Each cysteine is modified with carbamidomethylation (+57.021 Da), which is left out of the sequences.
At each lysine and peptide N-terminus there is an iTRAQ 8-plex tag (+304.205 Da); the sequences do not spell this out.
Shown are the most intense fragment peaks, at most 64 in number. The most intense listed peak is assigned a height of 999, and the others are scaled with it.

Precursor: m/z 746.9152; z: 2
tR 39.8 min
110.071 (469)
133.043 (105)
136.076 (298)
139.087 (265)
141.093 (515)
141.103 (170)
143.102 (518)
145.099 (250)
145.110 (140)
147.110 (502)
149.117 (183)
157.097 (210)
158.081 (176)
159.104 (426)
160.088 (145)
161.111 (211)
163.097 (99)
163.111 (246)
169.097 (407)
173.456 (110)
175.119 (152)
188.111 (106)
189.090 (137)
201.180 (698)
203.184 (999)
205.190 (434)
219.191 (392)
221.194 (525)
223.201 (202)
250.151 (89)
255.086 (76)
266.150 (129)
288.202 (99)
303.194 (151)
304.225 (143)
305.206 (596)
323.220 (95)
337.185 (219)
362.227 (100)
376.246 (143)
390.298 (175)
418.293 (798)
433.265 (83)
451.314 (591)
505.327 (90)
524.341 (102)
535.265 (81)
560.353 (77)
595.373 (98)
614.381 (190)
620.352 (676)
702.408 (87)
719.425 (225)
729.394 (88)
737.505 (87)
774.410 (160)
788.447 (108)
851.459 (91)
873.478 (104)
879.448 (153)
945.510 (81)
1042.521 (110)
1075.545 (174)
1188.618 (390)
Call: ISDVCYK
Match confidence: 99%
Modifications: only the fixed ones; Theoretical neutral mass: 1491.8217 Da; Share of listed intensity explained: 25%; Measured neutral mass: 1491.816 Da; Peptide ends: one end was not made by the enzyme
Marked peaks:
110.071 (469) none
133.043 (105) immonium C(cam)
136.076 (298) immonium Y
139.087 (265) none
141.093 (515) none
141.103 (170) none
143.102 (518) none
145.099 (250) none
145.110 (140) none
147.110 (502) none
149.117 (183) none
157.097 (210) none
158.081 (176) none
159.104 (426) none
160.088 (145) none
161.111 (211) none
163.097 (99) none
163.111 (246) none
169.097 (407) none
173.456 (110) none
175.119 (152) none
188.111 (106) none
189.090 (137) none
201.180 (698) none
203.184 (999) none
205.190 (434) none
219.191 (392) none
221.194 (525) none
223.201 (202) none
250.151 (89) none
255.086 (76) none
266.150 (129) none
288.202 (99) none
303.194 (151) none
304.225 (143) none
305.206 (596) none
323.220 (95) none
337.185 (219) none
362.227 (100) none
376.246 (143) none
390.298 (175) a1
418.293 (798) b1
433.265 (83) none
451.314 (591) y1
505.327 (90) b2
524.341 (102) none
535.265 (81) none
560.353 (77) none
595.373 (98) none
614.381 (190) y2
620.352 (676) b3
702.408 (87) none
719.425 (225) b4
729.394 (88) none
737.505 (87) none
774.410 (160) y3
788.447 (108) none
851.459 (91) a5
873.478 (104) y4
879.448 (153) b5
945.510 (81) none
1042.521 (110) b6
1075.545 (174) y6
1188.618 (390) none

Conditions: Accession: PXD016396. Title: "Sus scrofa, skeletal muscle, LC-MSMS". Organism: Sus scrofa domesticus. Sample conditions: run type: fraction series; strain: Duroc x Landrace x Large White crossbred; material: longissimus dorsi skeletal muscle; multiplexed diets: control (1.31% lysine), lysine deficiency (0.83% lysine), lysine rescue, pooled reference; fraction: 12. The peptides result from digestion with trypsin. Fragmentation by HCD; spectra measured on Orbitrap Fusion.